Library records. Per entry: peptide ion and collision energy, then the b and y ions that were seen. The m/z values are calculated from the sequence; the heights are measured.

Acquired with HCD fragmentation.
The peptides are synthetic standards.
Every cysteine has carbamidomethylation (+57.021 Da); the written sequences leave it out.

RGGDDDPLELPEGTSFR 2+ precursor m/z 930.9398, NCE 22
175.119 [7] y1
386.178 [16] b4
501.205 [29] b5
567.289 [14] y5
616.232 [100] b6
793.384 [4] y7
906.468 [9] y8
955.412 [7] b9
1068.496 [5] b10
1245.647 [62] y11
1294.591 [4] b12
1360.674 [14] y12
1475.701 [8] y13

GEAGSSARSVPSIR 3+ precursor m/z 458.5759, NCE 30
175.119 [5] y1
187.071 [19] b2
236.648 [2] y4^2
258.108 [2] b3
375.235 [1] y3
407.748 [1] y7^2
443.267 [2] y8^2
472.288 [11] y4
486.783 [4] y9^2
530.299 [7] y10^2
558.810 [37] y11^2
571.356 [1] y5
594.328 [100] y12^2
658.388 [2] y6
803.364 [1] b9
902.433 [1] b10

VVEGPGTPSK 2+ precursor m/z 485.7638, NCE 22
147.113 [1] y1
199.144 [81] b2
234.145 [1] y2
293.663 [1] y6^2
322.174 [1] y7^2
328.187 [13] b3
331.198 [14] y3
385.208 [6] b4
386.695 [8] y8^2
432.245 [1] y4
436.230 [10] y9^2
482.261 [1] b5
489.267 [1] y5
539.282 [1] b6
586.320 [15] y6
640.330 [4] b7
643.341 [32] y7
737.383 [1] b8
772.384 [100] y8
824.415 [1] b9
871.452 [7] y9

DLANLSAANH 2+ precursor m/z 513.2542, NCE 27
156.077 [21] y1
229.118 [95] b2
270.120 [18] y2
300.155 [31] b3
306.659 [2] y6^2
341.157 [16] y3
363.680 [2] y7^2
399.199 [5] y8^2
412.194 [31] y4
414.198 [26] b4
455.741 [1] y9^2
499.226 [100] y5
527.282 [18] b5
612.310 [37] y6
614.314 [2] b6
726.353 [50] y7
797.390 [53] y8

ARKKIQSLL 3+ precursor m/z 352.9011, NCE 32
132.102 [100] y1
228.146 [20] b2
242.671 [8] b4^2
299.213 [12] b5^2
332.218 [17] y3
356.240 [17] b3
363.243 [7] b6^2
406.759 [35] b7^2
463.301 [16] b8^2
484.335 [15] b4
597.419 [20] b5
725.478 [20] b6
812.510 [10] b7

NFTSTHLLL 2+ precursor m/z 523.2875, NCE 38
132.102 [100] y1
245.186 [57] y2
262.119 [76] b2
363.166 [29] b3
495.329 [48] y4
683.409 [22] y6
688.305 [49] b6
784.456 [35] y7
801.389 [23] b7

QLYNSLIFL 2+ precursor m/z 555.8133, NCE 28
132.102 [34] y1
242.150 [11] b2
279.170 [100] y2
606.288 [10] b5
719.372 [25] b6
832.456 [12] b7

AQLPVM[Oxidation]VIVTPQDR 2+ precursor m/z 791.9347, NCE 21
175.119 [1] y1
200.103 [25] b2
290.146 [1] y2
313.187 [20] b3
410.240 [1] b4
418.204 [1] y3
509.308 [3] b5
515.257 [26] y4
537.784 [1] y9^2
587.318 [1] y10^2
616.305 [23] y5
635.845 [100] y11^2
656.344 [3] b6
692.387 [44] y12^2
715.373 [11] y6
755.412 [7] b7
756.416 [3] y13^2
828.457 [9] y7
868.496 [5] b8
927.526 [4] y8
967.565 [7] b9
1068.612 [6] b10
1074.561 [3] y9
1165.665 [1] b11
1173.630 [1] y10
1270.682 [19] y11
1293.724 [1] b12
1383.766 [2] y12
1408.750 [1] b13

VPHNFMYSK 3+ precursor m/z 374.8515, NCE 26
147.113 [32] y1
197.128 [10] b2
199.108 [6] y3^2
234.145 [33] y2
334.187 [2] b3
397.208 [37] y3
448.230 [6] b4
463.713 [65] y7^2
512.239 [100] y8^2
528.249 [11] y4
595.299 [9] b5
675.317 [9] y5
789.360 [43] y6
926.419 [17] y7

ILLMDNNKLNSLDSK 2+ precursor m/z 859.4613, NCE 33
147.113 [33] y1
227.175 [100] b2
234.145 [58] y2
340.259 [23] b3
349.172 [26] y3
549.288 [21] y5
663.331 [13] y6
689.835 [10] y12^2
746.377 [23] y13^2
776.415 [14] y7
802.919 [14] y14^2
904.510 [9] y8
1018.553 [6] y9
1132.596 [8] y10
1247.623 [11] y11
1378.663 [13] y12
1491.747 [22] y13

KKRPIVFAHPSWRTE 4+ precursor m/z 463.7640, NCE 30
129.102 [7] b2^2
148.060 [2] y1
207.153 [1] b3^2
249.108 [1] y2
312.221 [1] b5^2
359.894 [4] b9^3
361.755 [1] b6^2
388.190 [100] y6^2
405.209 [1] y3
413.298 [1] b3
421.256 [1] b11^3
435.290 [1] b7^2
448.235 [1] y11^3
456.720 [2] y7^2
470.808 [15] b8^2
480.586 [1] y12^3
492.238 [1] y8^2
532.620 [5] y13^3
539.338 [27] b9^2
565.773 [3] y9^2
575.318 [32] y14^3
591.289 [11] y4
615.307 [3] y10^2
678.321 [19] y5
720.375 [1] y12^2
775.373 [18] y6
869.572 [1] b7
912.432 [1] y7
940.609 [4] b8

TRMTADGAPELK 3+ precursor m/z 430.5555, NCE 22
147.113 [2] y1
243.650 [29] y4^2
245.626 [2] b4^2
260.197 [10] y2
279.168 [2] y5^2
281.144 [3] b5^2
307.679 [1] y6^2
338.658 [8] b6^2
365.193 [5] y7^2
367.169 [7] b7^2
389.197 [5] b3
389.239 [1] y3
402.687 [6] b8^2
486.292 [100] y4
490.244 [13] b4
557.329 [5] y5
561.281 [18] b5
572.277 [1] b11^2
614.351 [20] y6
676.308 [9] b6
729.378 [16] y7
733.330 [30] b7
800.415 [2] y8
804.367 [7] b8

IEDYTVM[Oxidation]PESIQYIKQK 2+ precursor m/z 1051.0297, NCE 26
275.171 [16] y2
358.161 [14] b3
403.266 [16] y3
516.350 [18] y4
622.272 [14] b5
690.863 [12] y11^2
790.921 [12] y13^2
868.376 [19] b7
929.966 [16] y15^2
1007.588 [14] y8
1233.684 [100] y10
1380.719 [38] y11